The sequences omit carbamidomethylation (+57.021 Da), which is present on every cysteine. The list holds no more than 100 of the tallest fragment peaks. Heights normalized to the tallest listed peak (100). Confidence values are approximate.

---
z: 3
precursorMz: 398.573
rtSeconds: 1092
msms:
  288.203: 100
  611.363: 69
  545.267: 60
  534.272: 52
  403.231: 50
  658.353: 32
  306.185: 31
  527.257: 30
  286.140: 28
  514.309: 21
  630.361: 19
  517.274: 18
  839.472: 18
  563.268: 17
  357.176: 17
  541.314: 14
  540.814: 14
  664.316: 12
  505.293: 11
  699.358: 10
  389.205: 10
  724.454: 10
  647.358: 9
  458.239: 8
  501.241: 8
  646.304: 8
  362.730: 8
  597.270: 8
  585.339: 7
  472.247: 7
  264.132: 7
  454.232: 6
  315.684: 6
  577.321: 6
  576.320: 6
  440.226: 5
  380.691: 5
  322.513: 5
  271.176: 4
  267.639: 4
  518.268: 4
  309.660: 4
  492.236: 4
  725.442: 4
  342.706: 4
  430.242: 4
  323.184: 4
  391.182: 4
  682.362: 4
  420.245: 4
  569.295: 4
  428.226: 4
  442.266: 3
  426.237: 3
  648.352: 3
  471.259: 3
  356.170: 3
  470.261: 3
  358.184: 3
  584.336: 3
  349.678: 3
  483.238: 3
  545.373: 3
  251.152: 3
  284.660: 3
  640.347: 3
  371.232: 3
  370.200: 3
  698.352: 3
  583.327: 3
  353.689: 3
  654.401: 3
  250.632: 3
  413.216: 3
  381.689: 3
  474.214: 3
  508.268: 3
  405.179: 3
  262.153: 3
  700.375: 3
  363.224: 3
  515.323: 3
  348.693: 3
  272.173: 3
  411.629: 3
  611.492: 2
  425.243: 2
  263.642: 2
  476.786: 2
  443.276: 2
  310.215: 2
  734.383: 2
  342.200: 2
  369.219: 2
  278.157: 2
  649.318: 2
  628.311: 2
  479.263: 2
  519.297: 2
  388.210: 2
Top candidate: IAGIDLPPNKR (prob. 99%)
Formula: C53H92N16O15
Theoretical neutral mass: 1192.6928 Da
Matched intensity: 27%
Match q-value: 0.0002
Fragment assignments: y5 at 611.363 | y5 2+ at 306.185 | GID internal at 286.140 | y4 at 514.309 | y7 at 839.472 | AGID internal at 357.176 | y10 2+ isotope at 541.314 | y10 2+ at 540.814 | y9 2+ at 505.293 | y6 at 724.454 | y6 2+ at 362.730 | y7 2+ at 420.245 | a5 at 442.266 | b5 at 470.261 | y8 2+ at 476.786 | IDL internal at 342.200
Looks chimeric with: ARETSLMDLR, 3+, precursor 397.88. Ions: y2 at 288.203 | y3 at 403.231 | b4 at 458.239 | y4 at 534.272 | b5 at 545.267 | y5 at 647.358 | b6 at 658.353 | y6 at 734.383

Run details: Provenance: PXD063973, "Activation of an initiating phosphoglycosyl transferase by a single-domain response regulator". The sample analysed here came from Myxococcus xanthus DK 1622. Sample details: strain: DK1622 background; material: cells. The protease here was trypsin. Spectra were acquired by HCD fragmentation; the instrument was Orbitrap Exploris 480.